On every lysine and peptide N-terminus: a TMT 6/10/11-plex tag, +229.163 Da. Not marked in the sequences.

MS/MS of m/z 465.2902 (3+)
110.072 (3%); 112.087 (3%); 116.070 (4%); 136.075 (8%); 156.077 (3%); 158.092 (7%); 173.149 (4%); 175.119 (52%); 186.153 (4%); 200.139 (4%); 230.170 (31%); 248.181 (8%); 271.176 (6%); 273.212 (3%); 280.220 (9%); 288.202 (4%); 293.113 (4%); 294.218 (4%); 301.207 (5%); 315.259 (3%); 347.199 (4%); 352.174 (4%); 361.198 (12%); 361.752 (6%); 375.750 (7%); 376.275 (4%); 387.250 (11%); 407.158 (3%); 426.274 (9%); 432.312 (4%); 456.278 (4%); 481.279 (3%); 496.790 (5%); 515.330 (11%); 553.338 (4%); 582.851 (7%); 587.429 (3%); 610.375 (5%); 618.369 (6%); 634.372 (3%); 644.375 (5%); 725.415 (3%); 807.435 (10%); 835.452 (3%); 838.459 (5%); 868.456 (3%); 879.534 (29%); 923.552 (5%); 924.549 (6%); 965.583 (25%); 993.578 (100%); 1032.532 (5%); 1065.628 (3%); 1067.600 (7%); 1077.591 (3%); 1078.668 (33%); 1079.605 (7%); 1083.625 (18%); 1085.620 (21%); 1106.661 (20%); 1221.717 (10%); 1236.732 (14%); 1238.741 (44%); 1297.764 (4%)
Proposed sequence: KYENILR
Confidence in the match: almost certain, 99%
Next best: nothing close
Elemental formula: C58[13C]8H110N14[15N]2O16 | Calculated mass: 1392.8495 Da | Precursor error: -0.5 ppm | Source protein: ADP ribosylation factor interacting protein 1 (ARFIP1, A0A8P0NWL7) | Location: 361-367 | Neutral mass: 1392.849 Da
Fragment assignments:
ion	m/z
imm. R-NH3	112.09
imm. Y	136.08
y(1)-NH3+	158.09
y(1)+	175.12
whole tag	230.17
y(2)-NH3+	271.18
y(2)+	288.20
int(YE)	293.11
b(1)++	294.22
b(2)++	375.75
int(YEN)	407.16
y(4)+	515.33
b(1)+	587.43
b(6)++	610.38
y(5)+	644.38
y(6)+	807.44
b(3)+	879.53
a(4)+	965.58
b(4)+	993.58
a(5)+	1078.67
b(5)+	1106.66

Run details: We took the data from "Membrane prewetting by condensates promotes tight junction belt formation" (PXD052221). Species of origin: Canis lupus familiaris. Sample details: strain: MDCK-II. Proteolysis was carried out with trypsin. The data come from Orbitrap Fusion Lumos.